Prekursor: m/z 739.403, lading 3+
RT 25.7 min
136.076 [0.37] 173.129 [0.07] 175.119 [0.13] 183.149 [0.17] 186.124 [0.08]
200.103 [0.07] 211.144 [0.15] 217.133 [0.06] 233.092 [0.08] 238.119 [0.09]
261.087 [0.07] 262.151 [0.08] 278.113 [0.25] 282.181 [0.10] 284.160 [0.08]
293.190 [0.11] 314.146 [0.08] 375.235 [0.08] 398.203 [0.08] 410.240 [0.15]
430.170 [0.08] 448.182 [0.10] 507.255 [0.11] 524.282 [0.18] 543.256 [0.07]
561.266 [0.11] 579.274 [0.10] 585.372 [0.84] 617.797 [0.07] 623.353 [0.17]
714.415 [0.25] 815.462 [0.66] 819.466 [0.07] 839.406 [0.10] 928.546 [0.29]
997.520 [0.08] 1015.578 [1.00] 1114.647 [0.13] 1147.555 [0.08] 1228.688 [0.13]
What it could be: {"YNSTLPLAQNVSLTEPILSR": 0.99}
Chemical formula: C98H162N26O32
Monoisotopic mass: 2215.1848 Da
Share of listed intensity explained: 84%
Backbone bonds with an ion: 12 of 19
Protein: DNA replication licensing factor MCM2 (MCM2, P29469)
Position in protein: 657-676
Explained peaks: 136.076 (Imm-Y) | 175.119 (y(1)) | 183.149 (int(LP-CO)) | 200.103 (int(AQ)) | 211.144 (int(LP)) | 261.087 (b(2)-NH3) | 262.151 (y(2)) | 278.113 (b(2)) | 282.181 (int(PLA)) | 293.190 (y(5)^2) | 314.146 (int(AQN)) | 375.235 (y(3)) | 410.240 (int(PLAQ)) | 448.182 (b(4)-H2O) | 524.282 (int(PLAQN)) | 561.266 (b(5)-H2O) | 579.274 (b(5)) | 585.372 (y(5)) | 623.353 (int(PLAQNV)) | 714.415 (y(6)) | 815.462 (y(7)) | 819.466 (y(15)^2) | 928.546 (y(8)) | 1015.578 (y(9)) | 1114.647 (y(10)) | 1228.688 (y(11))

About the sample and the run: Species of origin: Saccharomyces cerevisiae. Sample conditions: strain: W303 background; material: cell extract immunoprecipitate; time: mid S-phase; extract: IgG immunoprecipitation, gel lane cut into 40 slices. The protease used was trypsin. For these measurements the instrument was Orbitrap Exploris 480.